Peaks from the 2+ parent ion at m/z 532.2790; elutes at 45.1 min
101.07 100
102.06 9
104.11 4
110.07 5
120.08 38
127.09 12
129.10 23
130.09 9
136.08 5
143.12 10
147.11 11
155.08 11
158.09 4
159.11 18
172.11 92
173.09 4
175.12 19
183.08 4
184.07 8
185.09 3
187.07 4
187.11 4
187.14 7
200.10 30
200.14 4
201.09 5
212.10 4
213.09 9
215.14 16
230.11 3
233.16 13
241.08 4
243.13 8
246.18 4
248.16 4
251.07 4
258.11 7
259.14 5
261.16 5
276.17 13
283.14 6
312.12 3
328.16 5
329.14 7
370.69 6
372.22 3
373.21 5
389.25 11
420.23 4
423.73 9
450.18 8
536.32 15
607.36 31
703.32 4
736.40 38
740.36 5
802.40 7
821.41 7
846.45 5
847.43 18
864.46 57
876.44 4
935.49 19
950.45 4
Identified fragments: 175.12 [y1]; 276.17 [y2]; 389.25 [y3]; 536.32 [y4]; 607.36 [y5]; 736.40 [y6]; 864.46 [y7]; 935.49 [y8]; 200.10 [b2]; 328.16 [b3]; 158.09 [y1-17]; 259.14 [y2-17]; 372.22 [y3-17]; 846.45 [y7-18]; 847.43 [y7-17]; 423.73 [y7-18(2+)]; 101.07 [a1]; 172.11 [a2]; 173.09 [EA-28 internal]; 183.08 [EA-18 internal]; 187.14 [LT-28 internal]; 201.09 [EA internal]; 215.14 [LT internal]; 230.11 [QE-28 internal]; 233.16 [FL-28 internal]; 258.11 [QE internal]; 261.16 [FL internal]; 329.14 [AQE internal]; 102.06 [imm. E]; 120.08 [imm. F]
Candidate sequences:
* (+57.02)-AAQEAFLTR (confidence 85%)
* something unlisted (confidence 15%)
Chemical formula: C46H74N14O15
Theoretical neutral mass: 1062.5458 Da
Precursor error: -2.2 ppm
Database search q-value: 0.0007
From protein: Fructose-bisphosphate aldolase (D9Q98_009791, A0A9D4TF04)
Position in protein: 323-331
Organism: Chlorella vulgaris

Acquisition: The sample under study is from Chlorella vulgaris. Pellets bead-homogenised in TRIS/NaCl/TCEP buffer with CHAPS rinse; acetone precipitation, TCEP reduction, iodoacetamide alkylation, trypsin digestion, C18 stage-tip desalting; nano-LC reversed-phase C18 245 min gradient on Q Exactive, DDA Top10 HCD, label-free. Peptides were produced with trypsin as the protease. Data were collected with HCD fragmentation on Q Exactive.